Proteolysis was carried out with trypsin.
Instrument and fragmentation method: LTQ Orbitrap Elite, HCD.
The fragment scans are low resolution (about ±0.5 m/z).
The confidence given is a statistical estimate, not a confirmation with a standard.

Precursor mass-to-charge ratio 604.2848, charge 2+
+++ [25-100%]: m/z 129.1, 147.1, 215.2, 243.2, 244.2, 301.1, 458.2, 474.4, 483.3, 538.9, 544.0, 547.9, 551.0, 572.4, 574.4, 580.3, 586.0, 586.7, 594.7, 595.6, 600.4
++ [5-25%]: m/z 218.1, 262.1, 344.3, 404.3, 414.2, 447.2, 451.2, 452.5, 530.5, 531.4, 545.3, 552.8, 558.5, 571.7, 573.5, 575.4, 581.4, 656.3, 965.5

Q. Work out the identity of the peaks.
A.
* 147.1 = y1+
* 262.1 = y2+
* 447.2 = y4+
* 965.5 = y8+
* 483.3 = y8++
* 547.9 = y9++
* 243.2 = b2+
* 531.4 = b9++
* 129.1 = y1-H2O+
* 215.2 = a2+
* 344.3 = a3+
* 595.6 = p-H2O++

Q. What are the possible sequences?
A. IEEM(ox)NKANDK
Assignment confidence: confident, 99%

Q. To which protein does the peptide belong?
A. Small ribosomal subunit protein uS19 (rpsS, B8I7Y3, Ruminiclostridium cellulolyticum), residues 19 to 28.